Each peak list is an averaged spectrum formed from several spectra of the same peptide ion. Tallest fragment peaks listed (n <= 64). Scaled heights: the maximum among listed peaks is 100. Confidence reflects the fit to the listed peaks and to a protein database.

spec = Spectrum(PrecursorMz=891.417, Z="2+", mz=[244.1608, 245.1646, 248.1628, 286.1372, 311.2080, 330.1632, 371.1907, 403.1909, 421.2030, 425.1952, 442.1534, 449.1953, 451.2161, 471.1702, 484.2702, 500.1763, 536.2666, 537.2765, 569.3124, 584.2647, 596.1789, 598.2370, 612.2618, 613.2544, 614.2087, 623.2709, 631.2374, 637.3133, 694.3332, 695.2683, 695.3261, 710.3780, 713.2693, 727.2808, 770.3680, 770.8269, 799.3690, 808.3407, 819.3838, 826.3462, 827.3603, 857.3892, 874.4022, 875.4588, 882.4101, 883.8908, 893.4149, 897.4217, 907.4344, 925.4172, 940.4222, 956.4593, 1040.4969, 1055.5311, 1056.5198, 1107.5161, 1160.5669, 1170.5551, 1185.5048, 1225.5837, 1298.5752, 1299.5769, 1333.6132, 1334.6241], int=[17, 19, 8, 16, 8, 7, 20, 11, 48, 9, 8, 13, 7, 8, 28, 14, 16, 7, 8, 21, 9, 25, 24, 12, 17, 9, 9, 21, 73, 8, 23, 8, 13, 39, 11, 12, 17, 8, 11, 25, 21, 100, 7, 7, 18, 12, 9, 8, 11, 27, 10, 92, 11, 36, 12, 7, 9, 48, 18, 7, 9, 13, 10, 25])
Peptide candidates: {"IDGYYDVVYGTYEPK": 0.99}
Molecular formula: C84H116N16O27 | Monoisotopic mass: 1780.8196 Da | Bond coverage: 10 of 14 | Stretches of unproven order: I1-G3, Y12-E13, P14-K15
Assigned peaks:
* 244.1608 = y2
* 536.2666 = y4
* 637.3133 = y5
* 694.3332 = y6
* 857.3892 = y7
* 956.4593 = y8
* 1055.5311 = y9
* 1170.5551 = y10
* 1333.6132 = y11
* 286.1372 = b3
* 449.1953 = b4
* 612.2618 = b5
* 727.2808 = b6
* 826.3462 = b7
* 925.4172 = b8
* 808.3407 = b7-18
* 421.2030 = a4
* 584.2647 = a5
* 897.4217 = a8
* 882.4101 = p-18^2+
* 442.1534 = internal YYD
* 537.2765 = y4 isotope
* 613.2544 = b5 isotope
* 695.3261 = y6 isotope
* 827.3603 = b7 isotope
* 1056.5198 = y9 isotope

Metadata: The analysed material came from Zea mays. Fragmentation by CID.